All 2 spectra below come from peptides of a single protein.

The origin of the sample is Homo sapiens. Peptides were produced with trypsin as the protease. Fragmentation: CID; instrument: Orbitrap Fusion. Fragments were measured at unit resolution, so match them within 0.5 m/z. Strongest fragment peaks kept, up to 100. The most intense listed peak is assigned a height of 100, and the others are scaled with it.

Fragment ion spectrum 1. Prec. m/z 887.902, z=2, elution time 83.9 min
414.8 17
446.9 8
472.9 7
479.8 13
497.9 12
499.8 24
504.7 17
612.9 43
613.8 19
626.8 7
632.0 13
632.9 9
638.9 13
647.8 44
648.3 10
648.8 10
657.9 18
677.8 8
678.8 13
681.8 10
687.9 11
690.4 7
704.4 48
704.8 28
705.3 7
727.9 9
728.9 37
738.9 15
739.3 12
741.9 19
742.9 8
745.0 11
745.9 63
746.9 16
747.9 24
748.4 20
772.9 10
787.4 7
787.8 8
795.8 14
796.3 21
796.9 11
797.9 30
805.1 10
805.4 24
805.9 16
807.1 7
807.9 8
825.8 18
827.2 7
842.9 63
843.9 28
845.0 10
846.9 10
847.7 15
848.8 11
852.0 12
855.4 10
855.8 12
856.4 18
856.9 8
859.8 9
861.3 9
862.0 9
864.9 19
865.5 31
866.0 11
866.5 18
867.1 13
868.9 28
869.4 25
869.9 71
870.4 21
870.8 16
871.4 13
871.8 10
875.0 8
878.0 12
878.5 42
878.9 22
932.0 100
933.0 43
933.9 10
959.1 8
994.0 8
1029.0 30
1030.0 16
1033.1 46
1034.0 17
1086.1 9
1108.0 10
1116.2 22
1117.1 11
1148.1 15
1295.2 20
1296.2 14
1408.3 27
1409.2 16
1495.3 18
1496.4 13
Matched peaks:
479.8: y_4
626.8: y_5 +M(ox)
741.9: y_6 +D
842.9: y_7 +T
1029.0: y_8 +W
472.9: b_2 +(tmt)-NE
745.9: b_4 +C(cam)L
932.0: b_5 +W
1033.1: b_6 +T
1148.1: b_7 +D
1295.2: b_8 +M(ox)
1408.3: b_9 +L
1495.3: b_10 +S
727.9: b_4-H2O
728.9: b_4-NH3
878.5: parent-H2O^2
742.9: y_6 M+1
746.9: b_4 M+1
843.9: y_7 M+1
933.0: b_5 M+1
1030.0: y_8 M+1
1034.0: b_6 M+1
1296.2: b_8 M+1
1409.2: b_9 M+1
1496.4: b_10 M+1
First choice: (tmt)-NEC(cam)LWTDM(ox)LSNF [99%]

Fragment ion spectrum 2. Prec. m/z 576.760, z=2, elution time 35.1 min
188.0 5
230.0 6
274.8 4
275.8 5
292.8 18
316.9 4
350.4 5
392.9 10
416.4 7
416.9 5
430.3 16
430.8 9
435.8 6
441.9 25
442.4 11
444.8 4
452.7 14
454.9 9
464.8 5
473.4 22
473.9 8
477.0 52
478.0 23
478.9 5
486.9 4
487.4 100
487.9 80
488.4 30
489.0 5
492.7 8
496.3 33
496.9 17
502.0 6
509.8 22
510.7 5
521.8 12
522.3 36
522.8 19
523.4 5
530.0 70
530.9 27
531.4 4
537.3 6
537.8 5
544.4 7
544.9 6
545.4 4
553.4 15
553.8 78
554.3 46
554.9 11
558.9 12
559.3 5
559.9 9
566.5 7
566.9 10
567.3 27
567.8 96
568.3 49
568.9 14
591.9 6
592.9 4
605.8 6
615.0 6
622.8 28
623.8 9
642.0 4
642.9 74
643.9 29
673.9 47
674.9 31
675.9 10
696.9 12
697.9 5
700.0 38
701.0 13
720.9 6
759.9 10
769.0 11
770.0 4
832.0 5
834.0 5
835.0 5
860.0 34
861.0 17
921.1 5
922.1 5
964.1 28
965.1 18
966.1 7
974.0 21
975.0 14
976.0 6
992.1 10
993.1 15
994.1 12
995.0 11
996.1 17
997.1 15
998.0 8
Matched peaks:
292.8: y_2 +NC(cam)
452.7: y_3 +C(cam)
509.8: y_4 +G
622.8: y_5 +L
759.9: y_6 +H
392.9: b_1 +(tmt)-Y
530.0: b_2 +H
642.9: b_3 +L
700.0: b_4 +G
860.0: b_5 +C(cam)
974.0: b_6 +N
487.4: b_6^2
274.8: y_2-H2O
435.8: y_3-NH3
492.7: y_4-NH3
605.8: y_5-NH3
502.0: a_2
615.0: a_3
567.8: parent-H2O^2
568.3: parent-NH3^2
510.7: y_4 M+1
530.9: b_2 M+1
623.8: y_5 M+1
643.9: b_3 M+1
701.0: b_4 M+1
861.0: b_5 M+1
975.0: b_6 M+1
First choice: (tmt)-YHLGC(cam)NC(cam) [90%]

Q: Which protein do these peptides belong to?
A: Metalloproteinase inhibitor 3 (TIMP3, P35625).

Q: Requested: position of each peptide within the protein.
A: YHLGCNC (139-145), NECLWTDMLSNF (161-172).

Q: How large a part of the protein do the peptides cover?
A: The sequence coverage is 19 of 211 residues, equal to 9%.